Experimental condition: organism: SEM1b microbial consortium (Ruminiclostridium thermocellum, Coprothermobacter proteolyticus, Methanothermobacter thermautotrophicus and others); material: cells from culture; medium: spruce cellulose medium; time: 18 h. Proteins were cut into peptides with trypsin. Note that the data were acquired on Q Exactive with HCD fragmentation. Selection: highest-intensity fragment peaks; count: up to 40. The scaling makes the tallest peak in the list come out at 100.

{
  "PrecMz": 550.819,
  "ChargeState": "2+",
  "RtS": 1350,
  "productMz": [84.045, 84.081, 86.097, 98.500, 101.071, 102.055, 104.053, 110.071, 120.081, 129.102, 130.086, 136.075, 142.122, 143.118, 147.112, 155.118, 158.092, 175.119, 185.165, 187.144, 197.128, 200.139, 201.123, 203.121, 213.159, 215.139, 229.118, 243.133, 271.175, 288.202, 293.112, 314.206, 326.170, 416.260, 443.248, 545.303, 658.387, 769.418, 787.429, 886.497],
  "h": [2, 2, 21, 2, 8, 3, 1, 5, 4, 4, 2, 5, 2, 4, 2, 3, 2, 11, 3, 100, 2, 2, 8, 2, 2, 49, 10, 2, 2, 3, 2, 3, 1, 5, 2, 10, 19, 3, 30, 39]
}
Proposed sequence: TLVELEQLR 0.99
Intensity explained: 88%; Bond coverage: 7 of 8; Taxon: Acetivibrio thermocellus; Neutral mass: 1099.623 Da; Order not shown by the fragments: T1-L2
Peak annotations: 187.144 (a2), 215.139 (b2), 886.497 (y7), 787.429 (y6), 86.097 (imm L/I), 658.387 (y5), 175.119 (y1), 545.303 (y4), 229.118 (int(VE)), 201.123 (int(VE-28)), 101.071 (imm Q), 416.260 (y3), 185.165 (int(LV-28)), 769.418 (y6-18), 314.206 (b3), 288.202 (y2), 102.055 (imm E), 158.092 (y1-17), 243.133 (int(EL)), 197.128 (b2-18), 213.159 (int(LV)), 84.045 (imm E-18), 271.175 (y2-17), 443.248 (b4)